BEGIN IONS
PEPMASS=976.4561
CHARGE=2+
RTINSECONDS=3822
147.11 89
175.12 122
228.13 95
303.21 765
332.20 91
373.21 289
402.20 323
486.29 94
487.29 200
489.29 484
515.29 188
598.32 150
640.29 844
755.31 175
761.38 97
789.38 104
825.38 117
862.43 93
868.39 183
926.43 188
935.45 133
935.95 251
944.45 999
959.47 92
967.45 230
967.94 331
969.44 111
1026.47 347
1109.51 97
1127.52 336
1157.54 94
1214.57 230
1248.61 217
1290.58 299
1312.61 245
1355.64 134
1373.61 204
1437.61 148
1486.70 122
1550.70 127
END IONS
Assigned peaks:
147.11	y(1) +K
303.21	y(2) +R
489.29	y(3) +W
640.29	y(4) +C[Trioxidation]
755.31	y(5) +D
868.39	y(6) +L
969.44	y(7) +T
1026.47	y(8) +G
1127.52	y(9) +T
1290.58	y(10) +Y
1437.61	y(11) +M[Oxidation]
1550.70	y(12) +I
402.20	b(4)
515.29	b(5) +I
825.38	b(7) +M[Oxidation]Y
926.43	b(8) +T
1312.61	b(12)
1109.51	y(9)-H2O
1373.61	y(11)-CH4SO
1486.70	y(12)-CH4SO
598.32	b(6)-CH4SO
761.38	b(7)-CH4SO
1248.61	b(12)-CH4SO
487.29	a(5)
944.45	precursor-CH4SO^2
967.45	precursor-H2O^2
967.94	precursor-NH3^2
373.21	int(TGTL)
Suggested sequence: KGTDIM[Oxidation]YTGTLDC[Trioxidation]WRK, 0.90
Modified residues: oxidation on M6 and trioxidation on C13
Molecular formula: C82H130N22O29S2
Error: +8.2 ppm
Bonds covered: 12 of 15
Source protein: ADP/ATP translocase 2 (SLC25A5, P05141)
Protein positions: 245-260
Protein's organism: Homo sapiens

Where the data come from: Organism(s): Homo sapiens. Experimental condition: material: anti-Flag immunoprecipitate from whole-cell lysate; extract: Flag affinity pull-down, SDS-PAGE gel bands. Digestion protease: trypsin. Run on Q Exactive HF, fragmented with HCD.